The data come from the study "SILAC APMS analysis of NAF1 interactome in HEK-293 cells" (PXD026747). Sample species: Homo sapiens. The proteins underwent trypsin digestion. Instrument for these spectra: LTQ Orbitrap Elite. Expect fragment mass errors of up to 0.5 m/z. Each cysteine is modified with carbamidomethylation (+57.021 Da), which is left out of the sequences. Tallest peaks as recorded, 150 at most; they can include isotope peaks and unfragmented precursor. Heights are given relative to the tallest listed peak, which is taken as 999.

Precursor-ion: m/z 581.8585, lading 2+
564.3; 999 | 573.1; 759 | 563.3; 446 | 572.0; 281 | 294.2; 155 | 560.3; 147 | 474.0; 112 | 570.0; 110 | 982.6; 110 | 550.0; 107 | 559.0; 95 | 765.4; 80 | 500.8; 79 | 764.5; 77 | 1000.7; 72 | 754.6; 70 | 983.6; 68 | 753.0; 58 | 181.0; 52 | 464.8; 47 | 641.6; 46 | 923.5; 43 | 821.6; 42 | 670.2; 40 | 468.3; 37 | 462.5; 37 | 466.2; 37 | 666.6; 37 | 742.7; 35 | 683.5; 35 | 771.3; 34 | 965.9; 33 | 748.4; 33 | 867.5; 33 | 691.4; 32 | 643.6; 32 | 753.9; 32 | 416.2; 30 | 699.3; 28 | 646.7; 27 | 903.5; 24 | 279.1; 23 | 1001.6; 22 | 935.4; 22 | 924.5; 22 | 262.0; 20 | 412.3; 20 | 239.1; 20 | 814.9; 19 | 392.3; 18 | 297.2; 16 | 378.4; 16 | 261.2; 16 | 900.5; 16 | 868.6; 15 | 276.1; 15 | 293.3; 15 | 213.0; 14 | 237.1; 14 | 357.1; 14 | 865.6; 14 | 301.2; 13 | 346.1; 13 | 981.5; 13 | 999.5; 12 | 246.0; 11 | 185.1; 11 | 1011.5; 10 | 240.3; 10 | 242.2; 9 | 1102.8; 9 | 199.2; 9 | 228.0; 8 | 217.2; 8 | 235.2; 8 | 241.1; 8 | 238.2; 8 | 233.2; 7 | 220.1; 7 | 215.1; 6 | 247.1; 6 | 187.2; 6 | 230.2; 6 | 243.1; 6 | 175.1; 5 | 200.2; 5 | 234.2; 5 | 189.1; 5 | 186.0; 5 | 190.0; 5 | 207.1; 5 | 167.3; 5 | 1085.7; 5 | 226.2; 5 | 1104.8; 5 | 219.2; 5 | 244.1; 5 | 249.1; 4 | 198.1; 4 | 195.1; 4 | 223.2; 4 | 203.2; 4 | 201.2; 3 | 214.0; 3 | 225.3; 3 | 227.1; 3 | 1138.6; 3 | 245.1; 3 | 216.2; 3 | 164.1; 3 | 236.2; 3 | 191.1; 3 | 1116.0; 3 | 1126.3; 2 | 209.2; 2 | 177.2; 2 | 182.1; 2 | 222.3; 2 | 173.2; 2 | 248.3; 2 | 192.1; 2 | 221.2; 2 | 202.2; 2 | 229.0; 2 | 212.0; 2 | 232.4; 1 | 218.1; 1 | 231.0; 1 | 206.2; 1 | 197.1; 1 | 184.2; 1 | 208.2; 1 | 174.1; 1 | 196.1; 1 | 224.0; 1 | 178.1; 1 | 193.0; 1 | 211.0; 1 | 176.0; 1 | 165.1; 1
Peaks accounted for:
mz,ion
181.0,y1 +R[+6.0201]
903.5,y8
1000.7,y9 +P
683.5,b6
754.6,b7 +A
867.5,b8 +I
982.6,b9 +D
279.1,y2-NH3
666.6,b6-NH3
573.1,precursor-H2O++
868.6,b8 isotope
1001.6,y9 isotope
Match: R[+6.0201]PPINVAIDR[+6.0201]
Match confidence: secure, 99%
Modified residues: a heavy SILAC label on R1 and a heavy SILAC label on R10
Chemical formula: C38[13C]12H87N17O14
Precursor mass error: +0.3 ppm
Explained intensity: 23%
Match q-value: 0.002
Species: Homo sapiens
Observed mass: 1161.702 Da